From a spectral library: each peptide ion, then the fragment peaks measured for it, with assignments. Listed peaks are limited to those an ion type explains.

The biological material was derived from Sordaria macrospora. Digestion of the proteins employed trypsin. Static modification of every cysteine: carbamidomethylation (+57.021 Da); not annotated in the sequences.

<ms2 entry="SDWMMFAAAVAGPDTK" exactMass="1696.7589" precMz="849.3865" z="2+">
<peaks>
<pt Mz="120.081" RelativeIntensity="0.10" ann="imm. F"/>
<pt Mz="129.102" RelativeIntensity="0.08" ann="y1-H2O"/>
<pt Mz="147.113" RelativeIntensity="0.06" ann="y1"/>
<pt Mz="159.092" RelativeIntensity="1.00" ann="imm. W"/>
<pt Mz="203.066" RelativeIntensity="0.04" ann="b2"/>
<pt Mz="213.087" RelativeIntensity="0.05" ann="internal PD"/>
<pt Mz="214.118" RelativeIntensity="0.09" ann="internal AAA"/>
<pt Mz="226.120" RelativeIntensity="0.03" ann="internal AGP"/>
<pt Mz="230.151" RelativeIntensity="0.02" ann="y2-H2O"/>
<pt Mz="248.160" RelativeIntensity="0.26" ann="y2"/>
<pt Mz="270.109" RelativeIntensity="0.03" ann="internal GPD"/>
<pt Mz="279.117" RelativeIntensity="0.03" ann="internal MF"/>
<pt Mz="290.133" RelativeIntensity="0.10" ann="internal WM-CO"/>
<pt Mz="302.114" RelativeIntensity="0.06" ann="internal DW"/>
<pt Mz="318.126" RelativeIntensity="0.13" ann="internal WM"/>
<pt Mz="341.145" RelativeIntensity="0.05" ann="internal AGPD"/>
<pt Mz="389.144" RelativeIntensity="0.83" ann="b3"/>
<pt Mz="433.151" RelativeIntensity="0.04" ann="internal DWM"/>
<pt Mz="449.169" RelativeIntensity="0.03" ann="internal WMM"/>
<pt Mz="460.242" RelativeIntensity="0.36" ann="y4"/>
<pt Mz="499.252" RelativeIntensity="0.04" ann="y5-H2O"/>
<pt Mz="502.177" RelativeIntensity="0.04" ann="b4-H2O"/>
<pt Mz="517.262" RelativeIntensity="0.89" ann="y5"/>
<pt Mz="520.186" RelativeIntensity="0.22" ann="b4"/>
<pt Mz="588.298" RelativeIntensity="0.82" ann="y6"/>
<pt Mz="633.217" RelativeIntensity="0.03" ann="b5-H2O"/>
<pt Mz="651.226" RelativeIntensity="0.10" ann="b5"/>
<pt Mz="687.365" RelativeIntensity="0.34" ann="y7"/>
<pt Mz="758.405" RelativeIntensity="0.44" ann="y8"/>
<pt Mz="798.294" RelativeIntensity="0.10" ann="b6"/>
<pt Mz="829.440" RelativeIntensity="0.58" ann="y9"/>
<pt Mz="900.480" RelativeIntensity="0.70" ann="y10"/>
<pt Mz="940.367" RelativeIntensity="0.04" ann="b8"/>
<pt Mz="1011.399" RelativeIntensity="0.03" ann="b9"/>
<pt Mz="1047.545" RelativeIntensity="0.90" ann="y11"/>
<pt Mz="1178.591" RelativeIntensity="0.66" ann="y12"/>
<pt Mz="1309.635" RelativeIntensity="0.24" ann="y13"/>
</peaks>
</ms2>
How sure: confident

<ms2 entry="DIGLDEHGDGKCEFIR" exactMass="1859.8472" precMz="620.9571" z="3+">
<peaks>
<pt Mz="143.117" RelativeIntensity="0.04" ann="internal IG-CO"/>
<pt Mz="171.113" RelativeIntensity="0.02" ann="internal IG"/>
<pt Mz="175.119" RelativeIntensity="0.07" ann="y1"/>
<pt Mz="201.124" RelativeIntensity="1.00" ann="a2"/>
<pt Mz="229.118" RelativeIntensity="0.10" ann="b2"/>
<pt Mz="267.109" RelativeIntensity="0.03" ann="internal EH"/>
<pt Mz="286.140" RelativeIntensity="0.09" ann="b3"/>
<pt Mz="288.204" RelativeIntensity="0.01" ann="y2"/>
<pt Mz="310.116" RelativeIntensity="0.01" ann="internal HGD"/>
<pt Mz="382.134" RelativeIntensity="0.02" ann="internal DEH"/>
<pt Mz="435.273" RelativeIntensity="0.06" ann="y3"/>
<pt Mz="564.314" RelativeIntensity="0.05" ann="y4"/>
<pt Mz="609.789" RelativeIntensity="0.08" ann="y10²⁺"/>
<pt Mz="665.302" RelativeIntensity="0.02" ann="y11-H2O²⁺"/>
<pt Mz="665.805" RelativeIntensity="0.04" ann="y11-NH3²⁺"/>
<pt Mz="674.304" RelativeIntensity="0.02" ann="y11²⁺"/>
<pt Mz="724.347" RelativeIntensity="0.16" ann="y5"/>
<pt Mz="731.826" RelativeIntensity="0.03" ann="y12²⁺"/>
<pt Mz="788.369" RelativeIntensity="0.02" ann="y13²⁺"/>
<pt Mz="808.367" RelativeIntensity="0.06" ann="y14-NH3²⁺"/>
<pt Mz="816.878" RelativeIntensity="0.17" ann="y14²⁺"/>
<pt Mz="909.457" RelativeIntensity="0.19" ann="y7"/>
<pt Mz="1024.482" RelativeIntensity="0.06" ann="y8"/>
<pt Mz="1081.510" RelativeIntensity="0.29" ann="y9"/>
<pt Mz="1218.566" RelativeIntensity="0.05" ann="y10"/>
</peaks>
</ms2>
How sure: confident